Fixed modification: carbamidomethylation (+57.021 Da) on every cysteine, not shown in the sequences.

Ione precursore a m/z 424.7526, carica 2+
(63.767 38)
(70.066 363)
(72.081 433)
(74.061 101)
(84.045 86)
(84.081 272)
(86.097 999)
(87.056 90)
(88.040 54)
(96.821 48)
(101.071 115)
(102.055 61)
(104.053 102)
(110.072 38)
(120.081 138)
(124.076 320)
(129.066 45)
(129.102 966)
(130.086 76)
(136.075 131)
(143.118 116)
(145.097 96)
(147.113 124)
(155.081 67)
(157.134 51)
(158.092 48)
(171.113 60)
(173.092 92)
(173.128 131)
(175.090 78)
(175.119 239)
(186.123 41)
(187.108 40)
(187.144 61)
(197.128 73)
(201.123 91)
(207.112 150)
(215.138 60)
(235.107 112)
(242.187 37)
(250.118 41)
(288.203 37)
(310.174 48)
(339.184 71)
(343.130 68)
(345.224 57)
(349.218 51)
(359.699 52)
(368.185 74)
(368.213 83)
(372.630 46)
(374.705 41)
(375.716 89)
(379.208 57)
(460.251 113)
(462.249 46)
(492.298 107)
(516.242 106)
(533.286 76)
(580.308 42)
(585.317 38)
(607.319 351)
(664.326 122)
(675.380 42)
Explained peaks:
- 175.119: y1
- 379.208: y3
- 492.298: y4
- 607.319: y5
- 368.213: y6++
- 242.187: b2
- 158.092: y1-NH3
- 359.699: y6-NH3++
- 84.081: immonium K-NH3
- 86.097: immonium L/I
- 88.040: immonium D
- 120.081: immonium F
Best hit: LKDLGFR (prob. 95%)
Formula: C39H65N11O10; Calculated monoisotopic mass: 847.4916 Da; Explained intensity: 30%; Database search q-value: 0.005; Measured neutral mass: 847.491 Da; Order taken from the database: G5-F6

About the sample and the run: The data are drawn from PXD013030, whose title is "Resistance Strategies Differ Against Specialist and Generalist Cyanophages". The sample: organism: Synechococcus; treatment: cyanophage infection. The enzyme used for digestion was trypsin. The fragmentation method was HCD, and the measurements were made on Q Exactive.